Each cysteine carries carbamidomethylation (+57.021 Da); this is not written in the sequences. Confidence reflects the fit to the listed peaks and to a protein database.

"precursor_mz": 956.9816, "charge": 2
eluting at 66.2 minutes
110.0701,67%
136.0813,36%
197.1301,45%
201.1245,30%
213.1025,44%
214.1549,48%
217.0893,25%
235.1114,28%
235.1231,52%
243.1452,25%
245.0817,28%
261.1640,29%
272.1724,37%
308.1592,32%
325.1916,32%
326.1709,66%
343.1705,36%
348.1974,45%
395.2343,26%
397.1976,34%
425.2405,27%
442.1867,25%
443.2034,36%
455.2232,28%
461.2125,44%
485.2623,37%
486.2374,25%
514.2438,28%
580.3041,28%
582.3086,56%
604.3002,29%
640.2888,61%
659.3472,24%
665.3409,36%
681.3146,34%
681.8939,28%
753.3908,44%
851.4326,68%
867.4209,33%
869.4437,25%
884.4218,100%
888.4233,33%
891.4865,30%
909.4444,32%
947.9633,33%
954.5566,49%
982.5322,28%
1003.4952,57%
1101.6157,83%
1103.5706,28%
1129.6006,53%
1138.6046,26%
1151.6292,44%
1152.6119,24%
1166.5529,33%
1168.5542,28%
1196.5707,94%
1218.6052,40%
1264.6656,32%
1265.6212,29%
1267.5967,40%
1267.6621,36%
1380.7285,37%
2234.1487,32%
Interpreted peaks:
909.44  y7
947.96  prec-H2O++
1196.57  y10
1267.60  y11
Leading candidate: AQSVFLASAEFCNILSR
Estimated confidence: 60%
Runners-up: AKVAMSHFEPRNEGPSR, probability 10%
Precursor neutral mass: 1911.949 Da

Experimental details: Sample species: Mus musculus. Testis lysates immunoprecipitated with anti-GFP mAb magnetic beads; SDS elution, TCA precipitation, reduction/alkylation, trypsin digestion; nanoLC C18 90 min gradient on TripleTOF 5600, IDA mode. Sample conditions: material: testis; genotype: PRSS37-EGFP knock-in heterozygous; extract: anti-GFP immunoprecipitation. Proteins were cut into peptides with trypsin. Note that the instrument was TripleTOF 5600.